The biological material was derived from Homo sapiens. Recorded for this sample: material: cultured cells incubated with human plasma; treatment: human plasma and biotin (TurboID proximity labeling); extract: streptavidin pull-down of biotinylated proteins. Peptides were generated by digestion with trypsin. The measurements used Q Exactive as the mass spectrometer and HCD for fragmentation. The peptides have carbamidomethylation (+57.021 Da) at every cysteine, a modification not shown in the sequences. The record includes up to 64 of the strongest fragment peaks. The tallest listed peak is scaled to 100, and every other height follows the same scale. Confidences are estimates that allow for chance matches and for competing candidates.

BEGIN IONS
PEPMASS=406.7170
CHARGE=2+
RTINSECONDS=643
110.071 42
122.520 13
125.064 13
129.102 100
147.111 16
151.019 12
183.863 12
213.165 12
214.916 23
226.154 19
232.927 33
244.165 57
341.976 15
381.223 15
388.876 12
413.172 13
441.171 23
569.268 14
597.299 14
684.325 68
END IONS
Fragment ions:
ion	m/z
y1 +K	147.111
y2 +P	244.165
y3 +H	381.223
y5 +TD	597.299
y6 +S	684.325
b5	569.268
y1-H2O	129.102
y2-H2O	226.154
internal-STDH	441.171
imm H	110.071
Ranked matches:
1) KSTDHPK (99%)
Elemental formula: C34H57N11O12 | Theoretical neutral mass: 811.4188 Da | Explained intensity: 70% | Bonds covered: 5 of 6 | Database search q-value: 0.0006 | Organism: Homo sapiens | Precursor neutral mass: 811.419 Da | Residues the ladder does not order: T3-D4